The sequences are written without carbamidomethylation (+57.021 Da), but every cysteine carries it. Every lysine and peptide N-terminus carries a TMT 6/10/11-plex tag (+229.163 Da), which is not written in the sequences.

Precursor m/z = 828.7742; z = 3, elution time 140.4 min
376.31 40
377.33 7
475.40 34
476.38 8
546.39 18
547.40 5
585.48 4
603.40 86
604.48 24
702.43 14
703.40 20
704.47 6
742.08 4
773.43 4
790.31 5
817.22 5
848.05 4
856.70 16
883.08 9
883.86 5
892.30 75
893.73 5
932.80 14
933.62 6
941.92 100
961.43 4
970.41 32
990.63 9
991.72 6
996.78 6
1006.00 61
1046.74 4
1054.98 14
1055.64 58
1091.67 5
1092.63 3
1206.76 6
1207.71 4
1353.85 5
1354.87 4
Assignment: QMTISSLTDFENDAVGAVK (very strong, 99%)
Molecular formula: C102[13C]8H180N24[15N]2O36S; Calculated monoisotopic mass: 2483.2983 Da; Mass error: +1.0 ppm; Bonds covered: 12 of 18; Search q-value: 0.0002; Protein match: Uncharacterized protein (PAPYR_6508, A0ABQ8UHC5); Protein positions: 142-160; Neutral mass: 2483.301 Da
Matched peaks:
ion	m/z
y1	376.31
y2	475.40
y3	546.39
y4	603.40
y5	702.43
b4	703.40
b7	990.63
b8	1091.67
b9	1206.76
b10	1353.85
b11^2	742.08
b13^2	856.70
b14^2	892.30
b15^2	941.92
b16^2	970.41
y4-H2O	585.48
b15-H2O^2	932.80
b14-H2O^2 or y15-NH3^2	883.08
b18^2 or y18-H2O^2	1054.98
y1 13C	377.33
y2 13C	476.38
y3 13C	547.40
y4 13C	604.48
b4 13C	704.47
b7 13C	991.72
b8 13C	1092.63
b9 13C	1207.71
b10 13C	1354.87

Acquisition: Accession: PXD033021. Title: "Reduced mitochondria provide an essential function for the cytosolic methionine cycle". Origin (species): Paratrimastix pyriformis. The digesting enzyme was trypsin. Instrument = Orbitrap Fusion; fragmentation = CID. The fragment scans are low resolution (about ±0.5 m/z).